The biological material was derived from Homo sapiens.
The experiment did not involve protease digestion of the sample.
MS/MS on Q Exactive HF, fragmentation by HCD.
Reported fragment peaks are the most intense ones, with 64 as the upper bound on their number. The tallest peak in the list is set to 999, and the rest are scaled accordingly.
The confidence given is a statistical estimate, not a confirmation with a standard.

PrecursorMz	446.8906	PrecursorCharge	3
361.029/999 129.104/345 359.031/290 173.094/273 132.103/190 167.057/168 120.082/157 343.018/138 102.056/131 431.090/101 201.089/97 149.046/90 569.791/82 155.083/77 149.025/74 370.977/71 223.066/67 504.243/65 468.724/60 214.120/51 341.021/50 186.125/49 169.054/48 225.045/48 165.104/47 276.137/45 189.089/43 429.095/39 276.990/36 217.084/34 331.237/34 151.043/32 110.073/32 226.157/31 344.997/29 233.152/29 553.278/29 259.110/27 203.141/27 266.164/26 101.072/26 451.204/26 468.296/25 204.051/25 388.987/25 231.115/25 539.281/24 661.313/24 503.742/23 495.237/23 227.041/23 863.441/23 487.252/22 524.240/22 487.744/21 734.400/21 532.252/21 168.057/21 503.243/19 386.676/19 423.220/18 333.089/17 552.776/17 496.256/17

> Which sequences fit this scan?
AEFQEHEHALK
How sure: confident, 99%

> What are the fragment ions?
{"y1-H2O": 129.104, "a2": 173.094, "imm(F)": 120.082, "imm(E)": 102.056, "b2": 201.089, "y9++": 569.791, "y3": 331.237, "imm(H)": 110.073, "imm(Q)": 101.072, "y4": 468.296, "y7": 863.441, "y8-H2O++": 487.252, "y8-NH3++": 487.744, "y6": 734.400, "y7-H2O++": 423.220, "y8++": 496.256}

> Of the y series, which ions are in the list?
y3, y4, y6, y7, y8 and y9.

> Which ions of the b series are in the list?
b2.

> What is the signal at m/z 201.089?
Peak m/z 201.089 -> b2: the first 2 residues (AE), charge 1+.